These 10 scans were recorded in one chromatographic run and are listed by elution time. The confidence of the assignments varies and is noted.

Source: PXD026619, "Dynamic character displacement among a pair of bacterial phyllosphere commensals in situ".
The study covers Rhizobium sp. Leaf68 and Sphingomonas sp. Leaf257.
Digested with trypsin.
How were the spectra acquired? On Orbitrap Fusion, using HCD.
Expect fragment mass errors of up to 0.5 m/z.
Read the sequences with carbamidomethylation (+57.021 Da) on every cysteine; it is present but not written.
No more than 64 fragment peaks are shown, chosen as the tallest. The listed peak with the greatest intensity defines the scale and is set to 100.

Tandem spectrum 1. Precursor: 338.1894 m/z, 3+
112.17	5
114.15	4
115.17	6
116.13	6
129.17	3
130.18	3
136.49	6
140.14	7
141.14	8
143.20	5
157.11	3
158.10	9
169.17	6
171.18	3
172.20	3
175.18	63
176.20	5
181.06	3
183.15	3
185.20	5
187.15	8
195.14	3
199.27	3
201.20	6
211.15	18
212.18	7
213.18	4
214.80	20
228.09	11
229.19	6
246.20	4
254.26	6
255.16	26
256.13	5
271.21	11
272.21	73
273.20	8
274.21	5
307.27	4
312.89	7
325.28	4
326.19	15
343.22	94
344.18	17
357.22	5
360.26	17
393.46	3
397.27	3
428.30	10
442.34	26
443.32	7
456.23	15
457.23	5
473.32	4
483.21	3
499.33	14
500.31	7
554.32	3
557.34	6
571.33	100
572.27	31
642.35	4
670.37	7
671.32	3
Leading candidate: ARDIDVAPR [highly likely]
Modified residues: none
Calculated monoisotopic mass: 1011.5461 Da
Matched intensity: 64%
Protein match: Ribonuclease D (rnd, A0ABU5LL19)
Observed mass: 1011.546 Da
Explained peaks:
y1: 175.18
y2: 272.21
y4: 442.34
y5: 557.34
b2: 228.09
b4: 456.23
b5: 571.33
y1-H2O: 157.11
y1-NH3: 158.10
y2-NH3: 255.16
b2-NH3: 211.15
b3-NH3 or y3-NH3: 326.19
y3 or b3: 343.22
y4 iso1: 443.32
b4 iso1: 457.23
b5 iso1: 572.27

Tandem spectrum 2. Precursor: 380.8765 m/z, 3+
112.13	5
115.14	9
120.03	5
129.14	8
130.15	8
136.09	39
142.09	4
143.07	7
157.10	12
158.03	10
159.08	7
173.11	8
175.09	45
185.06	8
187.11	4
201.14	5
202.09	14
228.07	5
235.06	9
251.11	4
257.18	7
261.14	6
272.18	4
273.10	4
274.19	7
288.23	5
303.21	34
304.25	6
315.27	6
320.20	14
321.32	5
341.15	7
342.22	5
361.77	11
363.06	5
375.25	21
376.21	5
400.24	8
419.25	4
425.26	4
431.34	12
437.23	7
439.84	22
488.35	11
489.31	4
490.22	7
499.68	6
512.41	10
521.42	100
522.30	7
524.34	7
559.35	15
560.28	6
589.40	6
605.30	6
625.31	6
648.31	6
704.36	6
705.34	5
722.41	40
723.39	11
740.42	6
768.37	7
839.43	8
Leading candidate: VYRPTSYVR [almost certain]
Modified residues: none
Calculated monoisotopic mass: 1139.6087 Da
Matched intensity: 51%
Observed mass: 1139.608 Da
Explained peaks:
y1: 175.09
y2: 274.19
y3: 437.23
y4: 524.34
y5: 625.31
y6: 722.41
y6(2+): 361.77
y7(2+): 439.84
y8(2+): 521.42
b6: 704.36
y1-H2O: 157.10
y2-NH3: 257.18
y8-H2O(2+): 512.41
a2: 235.06
precursor-H2O(3+): 375.25
Imm-Y: 136.09
y6 iso1: 723.39

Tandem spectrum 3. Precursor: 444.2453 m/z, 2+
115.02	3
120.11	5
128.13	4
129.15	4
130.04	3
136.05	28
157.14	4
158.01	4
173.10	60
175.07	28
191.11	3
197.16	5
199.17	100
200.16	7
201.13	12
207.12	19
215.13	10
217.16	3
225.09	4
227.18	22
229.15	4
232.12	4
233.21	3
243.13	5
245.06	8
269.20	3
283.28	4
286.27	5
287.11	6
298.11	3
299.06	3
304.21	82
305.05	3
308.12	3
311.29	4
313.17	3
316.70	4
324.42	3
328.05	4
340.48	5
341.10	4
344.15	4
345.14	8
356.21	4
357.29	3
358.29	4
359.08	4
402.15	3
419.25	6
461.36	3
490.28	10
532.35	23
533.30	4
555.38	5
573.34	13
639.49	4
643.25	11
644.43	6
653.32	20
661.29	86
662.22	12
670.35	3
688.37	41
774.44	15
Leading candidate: LIELDER [almost certain]
Modified residues: none
Calculated monoisotopic mass: 886.4760 Da
Matched intensity: 53%
Protein match: Ribosomal RNA large subunit methyltransferase E (rlmE, A0A7Y7QUW6)
Observed mass: 886.476 Da
Explained peaks:
y1: 175.07
y2: 304.21
y3: 419.25
y4: 532.35
y5: 661.29
y6: 774.44
b2: 227.18
b3: 356.21
y1-H2O: 157.14
y2-H2O: 286.27
y5-H2O: 643.25
a2: 199.17
y4 iso1: 533.30
y5-H2O iso1: 644.43
y5 iso1: 662.22

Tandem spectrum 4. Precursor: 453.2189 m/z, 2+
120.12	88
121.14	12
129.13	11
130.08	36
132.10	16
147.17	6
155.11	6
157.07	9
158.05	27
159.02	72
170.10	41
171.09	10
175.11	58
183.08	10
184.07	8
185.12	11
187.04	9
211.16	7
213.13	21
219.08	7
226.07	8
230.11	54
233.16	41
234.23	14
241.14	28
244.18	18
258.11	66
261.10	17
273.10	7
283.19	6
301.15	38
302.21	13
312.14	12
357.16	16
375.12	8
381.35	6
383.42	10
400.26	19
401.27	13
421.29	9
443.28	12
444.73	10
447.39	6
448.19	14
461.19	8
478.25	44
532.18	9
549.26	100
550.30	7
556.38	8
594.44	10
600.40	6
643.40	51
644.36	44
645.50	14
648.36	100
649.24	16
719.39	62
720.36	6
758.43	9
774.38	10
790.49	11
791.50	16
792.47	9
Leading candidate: WAVAGMDR [almost certain]
Modified residues: none
Calculated monoisotopic mass: 904.4225 Da
Matched intensity: 40%
Observed mass: 904.423 Da
Explained peaks:
y1: 175.11
y3: 421.29
y4: 478.25
y5: 549.26
y6: 648.36
y7: 719.39
b2: 258.11
b3: 357.16
y1-H2O: 157.07
y2-NH3: 273.10
y4-NH3: 461.19
a2: 230.11
a4: 400.26
y5 iso1: 550.30
y6 iso1: 649.24
y7 iso1: 720.36

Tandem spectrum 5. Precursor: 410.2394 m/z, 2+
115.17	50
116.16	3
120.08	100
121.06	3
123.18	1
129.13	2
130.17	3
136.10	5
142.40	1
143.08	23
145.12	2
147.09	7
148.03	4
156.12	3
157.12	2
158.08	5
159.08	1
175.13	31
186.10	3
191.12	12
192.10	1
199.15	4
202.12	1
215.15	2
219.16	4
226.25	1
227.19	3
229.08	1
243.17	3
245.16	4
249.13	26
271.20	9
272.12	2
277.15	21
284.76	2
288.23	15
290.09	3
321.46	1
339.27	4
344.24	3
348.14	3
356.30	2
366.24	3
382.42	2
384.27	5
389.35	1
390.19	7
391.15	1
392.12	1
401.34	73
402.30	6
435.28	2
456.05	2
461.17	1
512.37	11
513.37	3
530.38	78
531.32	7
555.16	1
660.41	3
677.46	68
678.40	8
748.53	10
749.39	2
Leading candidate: AAFELIR [almost certain]
Modified residues: none
Calculated monoisotopic mass: 818.4650 Da
Matched intensity: 64%
Observed mass: 818.464 Da
Explained peaks:
y1: 175.13
y2: 288.23
y4: 530.38
y5: 677.46
y5(2+): 339.27
y6: 748.53
b2: 143.08
b3: 290.09
y1-NH3: 158.08
y2-NH3: 271.20
y3-NH3: 384.27
y4-H2O: 512.37
y5-NH3: 660.41
a2: 115.17
Imm-F: 120.08
y4 iso1: 531.32
y5 iso1: 678.40
y6 iso1: 749.39

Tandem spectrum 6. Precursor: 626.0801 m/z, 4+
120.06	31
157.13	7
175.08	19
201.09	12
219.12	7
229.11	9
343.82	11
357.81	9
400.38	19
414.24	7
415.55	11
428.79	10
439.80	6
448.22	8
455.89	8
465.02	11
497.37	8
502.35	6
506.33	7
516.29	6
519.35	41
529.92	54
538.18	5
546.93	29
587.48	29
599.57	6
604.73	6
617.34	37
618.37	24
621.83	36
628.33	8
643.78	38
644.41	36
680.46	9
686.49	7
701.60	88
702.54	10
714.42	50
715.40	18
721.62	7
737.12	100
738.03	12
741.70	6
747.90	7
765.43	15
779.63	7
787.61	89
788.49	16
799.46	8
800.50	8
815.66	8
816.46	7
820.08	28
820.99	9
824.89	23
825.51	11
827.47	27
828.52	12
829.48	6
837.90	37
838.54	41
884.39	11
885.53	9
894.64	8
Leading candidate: no peptide assigned
Observed mass: 2500.291 Da

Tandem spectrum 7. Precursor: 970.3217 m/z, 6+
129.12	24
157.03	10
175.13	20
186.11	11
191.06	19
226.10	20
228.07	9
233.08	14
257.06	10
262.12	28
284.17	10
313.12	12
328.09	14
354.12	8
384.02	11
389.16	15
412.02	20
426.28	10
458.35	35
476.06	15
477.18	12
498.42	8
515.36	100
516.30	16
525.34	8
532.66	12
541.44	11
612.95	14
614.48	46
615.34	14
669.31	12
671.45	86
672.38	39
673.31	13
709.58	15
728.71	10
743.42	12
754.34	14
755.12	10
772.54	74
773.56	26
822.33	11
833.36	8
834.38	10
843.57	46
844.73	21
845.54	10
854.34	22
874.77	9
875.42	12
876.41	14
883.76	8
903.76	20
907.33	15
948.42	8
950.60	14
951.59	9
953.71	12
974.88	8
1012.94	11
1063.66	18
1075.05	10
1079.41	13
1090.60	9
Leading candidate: no reliable match
Observed mass: 5815.887 Da

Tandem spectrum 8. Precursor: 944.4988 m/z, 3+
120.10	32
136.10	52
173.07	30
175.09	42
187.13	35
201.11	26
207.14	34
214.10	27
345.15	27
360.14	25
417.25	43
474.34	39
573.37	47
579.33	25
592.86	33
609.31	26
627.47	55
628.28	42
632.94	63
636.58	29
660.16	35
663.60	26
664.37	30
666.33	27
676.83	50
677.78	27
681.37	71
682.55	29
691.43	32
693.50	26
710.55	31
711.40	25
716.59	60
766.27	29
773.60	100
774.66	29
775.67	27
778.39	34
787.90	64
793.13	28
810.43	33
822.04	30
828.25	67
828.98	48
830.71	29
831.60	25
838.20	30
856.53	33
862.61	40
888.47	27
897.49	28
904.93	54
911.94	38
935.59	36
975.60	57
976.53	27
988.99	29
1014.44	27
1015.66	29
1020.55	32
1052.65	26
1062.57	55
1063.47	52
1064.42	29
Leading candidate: none found
Observed mass: 2830.475 Da

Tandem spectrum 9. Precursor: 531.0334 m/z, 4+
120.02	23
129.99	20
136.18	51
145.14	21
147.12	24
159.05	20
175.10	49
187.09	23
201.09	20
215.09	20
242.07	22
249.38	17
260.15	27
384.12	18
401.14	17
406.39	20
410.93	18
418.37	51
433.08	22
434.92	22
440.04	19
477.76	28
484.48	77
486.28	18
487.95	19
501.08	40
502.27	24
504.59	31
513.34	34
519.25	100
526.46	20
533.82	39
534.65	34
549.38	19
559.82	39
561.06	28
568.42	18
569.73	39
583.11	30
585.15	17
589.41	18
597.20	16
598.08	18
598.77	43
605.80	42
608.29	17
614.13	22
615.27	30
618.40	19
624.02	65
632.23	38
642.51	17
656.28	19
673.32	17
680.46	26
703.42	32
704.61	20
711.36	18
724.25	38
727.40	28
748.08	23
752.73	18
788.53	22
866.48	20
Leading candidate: no peptide assigned
Observed mass: 2120.104 Da

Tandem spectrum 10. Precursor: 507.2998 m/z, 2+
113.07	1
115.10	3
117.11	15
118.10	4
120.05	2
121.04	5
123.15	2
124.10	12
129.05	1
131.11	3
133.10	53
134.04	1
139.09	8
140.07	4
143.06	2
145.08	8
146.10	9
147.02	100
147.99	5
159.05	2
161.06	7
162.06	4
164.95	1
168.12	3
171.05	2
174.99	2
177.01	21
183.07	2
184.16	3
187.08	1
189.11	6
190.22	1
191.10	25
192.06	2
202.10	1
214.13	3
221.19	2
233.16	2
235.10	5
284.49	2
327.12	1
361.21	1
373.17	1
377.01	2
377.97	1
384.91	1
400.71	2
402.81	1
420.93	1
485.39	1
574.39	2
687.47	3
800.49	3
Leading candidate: no confident match
Observed mass: 1012.585 Da